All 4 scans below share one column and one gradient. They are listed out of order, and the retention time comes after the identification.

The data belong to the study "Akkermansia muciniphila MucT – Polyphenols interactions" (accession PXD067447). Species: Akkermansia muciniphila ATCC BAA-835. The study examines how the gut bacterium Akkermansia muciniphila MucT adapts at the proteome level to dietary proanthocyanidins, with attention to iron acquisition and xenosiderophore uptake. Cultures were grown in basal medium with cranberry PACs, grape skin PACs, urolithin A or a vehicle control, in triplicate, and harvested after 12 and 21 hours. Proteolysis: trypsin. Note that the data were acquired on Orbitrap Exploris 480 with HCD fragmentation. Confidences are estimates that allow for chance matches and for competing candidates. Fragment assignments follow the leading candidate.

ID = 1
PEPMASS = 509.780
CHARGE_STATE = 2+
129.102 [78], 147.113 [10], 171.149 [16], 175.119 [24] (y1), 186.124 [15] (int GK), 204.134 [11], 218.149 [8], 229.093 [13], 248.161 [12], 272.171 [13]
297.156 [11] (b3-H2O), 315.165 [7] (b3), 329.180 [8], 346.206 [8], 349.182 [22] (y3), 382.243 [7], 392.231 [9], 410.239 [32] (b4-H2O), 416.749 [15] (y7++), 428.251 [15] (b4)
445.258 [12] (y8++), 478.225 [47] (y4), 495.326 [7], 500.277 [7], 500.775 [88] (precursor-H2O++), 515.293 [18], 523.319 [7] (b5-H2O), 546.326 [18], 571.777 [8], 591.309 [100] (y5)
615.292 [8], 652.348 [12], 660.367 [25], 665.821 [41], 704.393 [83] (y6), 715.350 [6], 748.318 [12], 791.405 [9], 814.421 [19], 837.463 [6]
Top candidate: EGKLLESSR (0.99)
Apparently also in the isolation window: GGNMNSIQAK/2 at m/z 510.25, with 147.113 is y1, 218.149 is y2, 229.093 is b3, 346.206 is y3, 546.326 is y5, 660.367 is y6, 791.405 is y7
RT: 9.5 min

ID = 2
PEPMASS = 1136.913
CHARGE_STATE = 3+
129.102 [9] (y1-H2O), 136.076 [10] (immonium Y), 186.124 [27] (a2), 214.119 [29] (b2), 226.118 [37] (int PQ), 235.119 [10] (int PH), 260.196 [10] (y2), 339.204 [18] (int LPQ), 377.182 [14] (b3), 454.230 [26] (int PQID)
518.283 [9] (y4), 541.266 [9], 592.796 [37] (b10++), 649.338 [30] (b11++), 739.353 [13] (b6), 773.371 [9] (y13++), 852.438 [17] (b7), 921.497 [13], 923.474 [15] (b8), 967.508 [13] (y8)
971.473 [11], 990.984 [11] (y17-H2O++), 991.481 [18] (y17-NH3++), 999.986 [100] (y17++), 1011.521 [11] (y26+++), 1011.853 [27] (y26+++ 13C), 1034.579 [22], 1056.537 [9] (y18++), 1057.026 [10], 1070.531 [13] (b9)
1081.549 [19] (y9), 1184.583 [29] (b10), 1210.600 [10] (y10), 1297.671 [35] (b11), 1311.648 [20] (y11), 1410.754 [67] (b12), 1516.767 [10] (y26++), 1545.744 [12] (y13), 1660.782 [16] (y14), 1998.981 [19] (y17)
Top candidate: NVYPHQIAFNLLPQIDSFTENGYTKEELK (0.99)
RT: 41.8 min

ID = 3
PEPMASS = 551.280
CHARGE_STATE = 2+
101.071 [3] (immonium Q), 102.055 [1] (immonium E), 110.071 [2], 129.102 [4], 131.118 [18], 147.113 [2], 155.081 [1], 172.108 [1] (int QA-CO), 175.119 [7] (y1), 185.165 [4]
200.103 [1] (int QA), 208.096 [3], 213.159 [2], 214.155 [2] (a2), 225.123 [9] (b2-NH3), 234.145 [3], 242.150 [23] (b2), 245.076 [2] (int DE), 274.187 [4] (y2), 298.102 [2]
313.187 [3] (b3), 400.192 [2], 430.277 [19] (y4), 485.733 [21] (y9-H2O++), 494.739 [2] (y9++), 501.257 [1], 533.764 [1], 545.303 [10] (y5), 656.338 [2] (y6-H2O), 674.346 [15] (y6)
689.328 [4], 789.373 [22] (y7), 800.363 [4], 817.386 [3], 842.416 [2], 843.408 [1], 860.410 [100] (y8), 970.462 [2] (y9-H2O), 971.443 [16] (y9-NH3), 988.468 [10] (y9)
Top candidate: IQADEDGVVR (0.99)
RT: 13.2 min

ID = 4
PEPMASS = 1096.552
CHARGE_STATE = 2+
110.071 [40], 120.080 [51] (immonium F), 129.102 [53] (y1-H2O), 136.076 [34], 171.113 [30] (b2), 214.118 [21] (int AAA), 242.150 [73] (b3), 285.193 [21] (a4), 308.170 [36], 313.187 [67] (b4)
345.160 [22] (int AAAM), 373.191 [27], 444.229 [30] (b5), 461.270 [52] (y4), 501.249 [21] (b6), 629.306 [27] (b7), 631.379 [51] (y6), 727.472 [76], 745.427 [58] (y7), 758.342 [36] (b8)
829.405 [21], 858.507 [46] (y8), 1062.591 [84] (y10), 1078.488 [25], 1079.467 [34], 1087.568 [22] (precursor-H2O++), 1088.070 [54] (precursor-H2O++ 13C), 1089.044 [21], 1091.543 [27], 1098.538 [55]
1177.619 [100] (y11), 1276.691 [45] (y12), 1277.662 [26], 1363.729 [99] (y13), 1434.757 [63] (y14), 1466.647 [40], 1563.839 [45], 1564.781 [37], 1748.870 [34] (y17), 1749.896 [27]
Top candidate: VAAAMGQEASVDGFLNGLNSLK (0.99)
RT: 44.6 min